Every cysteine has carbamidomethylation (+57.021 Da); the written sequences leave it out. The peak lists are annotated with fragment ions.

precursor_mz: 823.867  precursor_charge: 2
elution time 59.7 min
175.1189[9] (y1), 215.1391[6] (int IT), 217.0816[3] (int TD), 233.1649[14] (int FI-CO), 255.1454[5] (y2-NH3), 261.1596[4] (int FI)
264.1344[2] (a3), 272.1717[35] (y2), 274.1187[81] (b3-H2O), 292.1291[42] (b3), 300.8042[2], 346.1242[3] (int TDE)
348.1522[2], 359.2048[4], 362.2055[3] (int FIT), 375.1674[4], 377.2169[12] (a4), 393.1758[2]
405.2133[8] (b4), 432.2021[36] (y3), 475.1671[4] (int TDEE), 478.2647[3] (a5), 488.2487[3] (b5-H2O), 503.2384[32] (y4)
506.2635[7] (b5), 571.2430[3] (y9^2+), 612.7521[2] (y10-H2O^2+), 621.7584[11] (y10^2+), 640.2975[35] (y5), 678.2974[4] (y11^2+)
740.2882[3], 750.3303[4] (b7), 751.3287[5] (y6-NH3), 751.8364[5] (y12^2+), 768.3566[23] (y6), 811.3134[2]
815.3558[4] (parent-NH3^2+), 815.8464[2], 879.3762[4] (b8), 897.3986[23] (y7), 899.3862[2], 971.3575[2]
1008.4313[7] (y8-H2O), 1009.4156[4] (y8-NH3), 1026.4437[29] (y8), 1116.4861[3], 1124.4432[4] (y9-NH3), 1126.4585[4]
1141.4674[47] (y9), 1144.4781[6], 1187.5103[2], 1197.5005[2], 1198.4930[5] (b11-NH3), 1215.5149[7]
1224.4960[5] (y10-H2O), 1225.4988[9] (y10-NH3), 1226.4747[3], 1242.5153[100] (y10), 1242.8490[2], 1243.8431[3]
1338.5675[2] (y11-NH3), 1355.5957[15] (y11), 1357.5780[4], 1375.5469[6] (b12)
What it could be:
1) GSFITDEEQHACPR: high, 99%
PTMs: only the fixed ones; Elemental formula: C68H103N21O25S; Calculated mass: 1645.7155 Da; Share of listed intensity explained: 91%; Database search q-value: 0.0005; From protein: Alpha-methylacyl-CoA racemase (Amacr, P70473); Organism: Rattus norvegicus; Measured neutral mass: 1645.719 Da; Residues whose order the peaks leave open: G1-S2

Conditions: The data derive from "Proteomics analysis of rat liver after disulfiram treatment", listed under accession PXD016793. Sample: Rattus norvegicus. The study asks how long-term dietary disulfiram changes the liver proteome in relation to its anti-obesity effects. Male Sprague-Dawley rats were fed standard diet alone or supplemented with a low or high dose of disulfiram for 12 weeks (8 per group). Livers were analysed by label-free proteomics. Sample conditions: strain: Sprague-Dawley; material: liver; treatment: disulfiram; dose: 100 mg/kg body weight; medium: standard diet; time: 12 weeks. Protease used: trypsin. Acquisition details: instrument Q Exactive, fragmentation HCD.